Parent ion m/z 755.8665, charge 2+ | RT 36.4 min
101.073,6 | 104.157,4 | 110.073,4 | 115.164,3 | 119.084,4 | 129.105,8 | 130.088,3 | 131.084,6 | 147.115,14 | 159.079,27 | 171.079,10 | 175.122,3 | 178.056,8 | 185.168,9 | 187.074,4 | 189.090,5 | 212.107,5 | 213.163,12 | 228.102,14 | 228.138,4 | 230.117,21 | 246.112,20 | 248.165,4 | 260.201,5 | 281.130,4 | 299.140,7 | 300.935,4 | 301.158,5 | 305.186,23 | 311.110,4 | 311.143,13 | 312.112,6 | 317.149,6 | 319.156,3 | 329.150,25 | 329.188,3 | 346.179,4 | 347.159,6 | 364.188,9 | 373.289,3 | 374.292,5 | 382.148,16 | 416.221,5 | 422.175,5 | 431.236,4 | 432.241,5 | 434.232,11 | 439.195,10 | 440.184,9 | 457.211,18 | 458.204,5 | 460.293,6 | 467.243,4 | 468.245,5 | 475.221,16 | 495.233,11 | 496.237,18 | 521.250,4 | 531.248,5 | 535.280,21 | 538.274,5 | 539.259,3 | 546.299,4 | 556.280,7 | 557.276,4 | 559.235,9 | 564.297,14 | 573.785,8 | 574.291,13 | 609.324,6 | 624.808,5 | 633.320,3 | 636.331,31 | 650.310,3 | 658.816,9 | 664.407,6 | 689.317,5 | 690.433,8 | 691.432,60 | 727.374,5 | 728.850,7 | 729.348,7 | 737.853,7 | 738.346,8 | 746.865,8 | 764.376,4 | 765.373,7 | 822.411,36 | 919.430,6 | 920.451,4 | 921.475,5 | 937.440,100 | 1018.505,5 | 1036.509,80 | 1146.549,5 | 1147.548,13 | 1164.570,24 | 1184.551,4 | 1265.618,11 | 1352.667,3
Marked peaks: 101.073 [Imm-Q] | 129.105 [y1-H2O] | 130.088 [y1-NH3] | 131.084 [a2] | 147.115 [y1] | 159.079 [b2] | 171.079 [internal-ST-H2O] | 187.074 [internal-EG] | 189.090 [internal-ST] | 212.107 [internal-TQ-H2O] | 228.102 [b3-H2O] | 228.138 [internal-QV] | 230.117 [internal-TQ] | 246.112 [b3] | 248.165 [y2] | 299.140 [internal-STQ-H2O] | 305.186 [y3] | 317.149 [internal-STQ] | 329.150 [b4-H2O] | 329.188 [internal-TQV] | 347.159 [b4] | 416.221 [y4-H2O] | 434.232 [y4] | 457.211 [b5-H2O] | 475.221 [b5] | 535.280 [y5] | 546.299 [a6] | 556.280 [b6-H2O] | 573.785 [y10-H2O^2+] | 574.291 [b6] | 636.331 [y6] | 689.317 [b7] | 746.865 [precursor-H2O^2+] | 822.411 [y7] | 919.430 [y8-H2O] | 937.440 [y8] | 1018.505 [y9-H2O] | 1036.509 [y9] | 1146.549 [y10-H2O] | 1147.548 [y10-NH3] | 1164.570 [y10] | 1265.618 [y11]
Shortlist: {"TGSTQVDWTTEGTK": "99%"}
Monoisotopic mass: 1509.6947 Da
Intensity explained: 61%
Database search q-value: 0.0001
Order not shown by the fragments: T1-G2

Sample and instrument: Recorded for this sample: material: bacterial cells; medium: meat simulation medium; time: exponential growth phase. The peptides result from digestion with trypsin. MS/MS on Q Exactive HF-X, fragmentation by HCD.